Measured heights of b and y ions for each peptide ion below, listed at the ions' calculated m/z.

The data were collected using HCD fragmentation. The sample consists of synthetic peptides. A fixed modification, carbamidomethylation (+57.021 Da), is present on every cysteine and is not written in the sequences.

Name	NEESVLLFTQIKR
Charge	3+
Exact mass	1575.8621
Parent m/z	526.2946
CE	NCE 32
m/z (Th)   intensity  annotation
--------------------------------
175.119    16         y1
244.093    32         b2
272.682    1          y4++
303.214    10         y2
323.206    11         y5++
373.135    11         b3
396.740    37         y6++
416.298    13         y3
453.282    45         y7++
460.167    2          b4
509.824    74         y8++
544.357    22         y4
559.236    1          b5
559.358    16         y9++
602.874    37         y10++
645.404    62         y5
667.396    27         y11++
672.320    2          b6
731.917    5          y12++
792.473    100        y6
905.557    55         y7
1018.641   27         y8
1117.709   2          y9
1204.741   1          y10

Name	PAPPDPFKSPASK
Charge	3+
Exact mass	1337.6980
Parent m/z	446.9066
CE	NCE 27
m/z (Th)   intensity  annotation
--------------------------------
147.113    9          y1
169.097    19         b2
234.145    3          y2
266.150    2          b3
402.235    4          y4
431.245    51         y8++
469.243    2          b9++
478.230    12         b5
489.267    7          y5
537.285    11         y10++
575.282    1          b6
585.811    100        y11++
617.362    8          y6
621.330    10         y12++
764.430    4          y7
861.483    5          y8
1073.563   2          y10

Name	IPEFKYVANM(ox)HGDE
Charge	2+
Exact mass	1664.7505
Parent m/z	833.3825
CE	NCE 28
m/z (Th)   intensity  annotation
--------------------------------
148.060    2          y1
211.144    11         b2
340.187    16         b3
457.168    17         y4
487.255    10         b4
604.203    5          y5
615.350    17         b5
663.793    15         y11++
673.832    12         b11++
702.342    9          b12++
718.246    12         y6
728.314    7          y12++
759.856    21         b13++
776.840    100        y13++
778.413    11         b6
789.283    22         y7
877.482    12         b7
888.352    12         y8
948.519    6          b8
1051.415   27         y9
1062.562   4          b9
1179.510   12         y10
1209.597   4          b10
1326.578   8          y11
1455.621   6          y12
1552.674   2          y13

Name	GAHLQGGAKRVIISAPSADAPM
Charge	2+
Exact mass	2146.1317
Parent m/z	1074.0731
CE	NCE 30
m/z (Th)   intensity  annotation
--------------------------------
247.111    89         y2
266.125    56         b3
318.148    13         y3
379.209    27         b4
507.267    26         b5
564.289    5          b6
621.310    6          b7
651.394    8          b13++
688.297    35         y7
692.347    7          b8
730.428    23         b15++
759.334    7          y8
822.471    11         b17++
857.989    12         b18++
915.503    88         b19++
951.021    100        b20++
999.548    6          b21++
1010.044   6          y20++
1188.696   9          b12
1301.780   22         b13
1459.849   35         b15
1901.035   6          b20

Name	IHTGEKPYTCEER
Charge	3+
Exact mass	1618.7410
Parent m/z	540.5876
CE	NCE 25
m/z (Th)   intensity  annotation
--------------------------------
175.119    2          y1
251.150    35         b2
297.121    1          y4++
304.162    5          y2
347.645    1          y5++
352.198    5          b3
382.208    1          b7++
409.219    1          b4
433.204    1          y3
463.740    1          b8++
477.703    8          y7++
514.264    1          b9++
538.262    2          b5
541.750    3          y8++
593.235    2          y4
606.272    1          y9++
634.782    12         y10++
658.801    3          b11++
666.357    2          b6
685.306    100        y11++
694.282    4          y5
723.322    1          b12++
753.836    4          y12++
857.346    2          y6
954.399    8          y7
1082.494   1          y8

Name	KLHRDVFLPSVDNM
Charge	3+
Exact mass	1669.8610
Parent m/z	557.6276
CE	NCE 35
m/z (Th)   intensity  annotation
--------------------------------
150.058    47         y1
242.186    4          b2
264.101    17         y2
325.690    4          b5++
375.224    4          b6++
379.128    3          y3
379.245    2          b3
448.759    25         b7++
478.197    1          y4
505.301    100        b8++
535.346    3          b4
553.827    24         b9++
597.343    58         b10++
646.877    11         b11++
650.373    6          b5
662.281    2          y6
704.391    27         b12++
749.442    6          b6
761.412    7          b13++
896.510    18         b7
1009.594   59         b8
1193.679   2          b10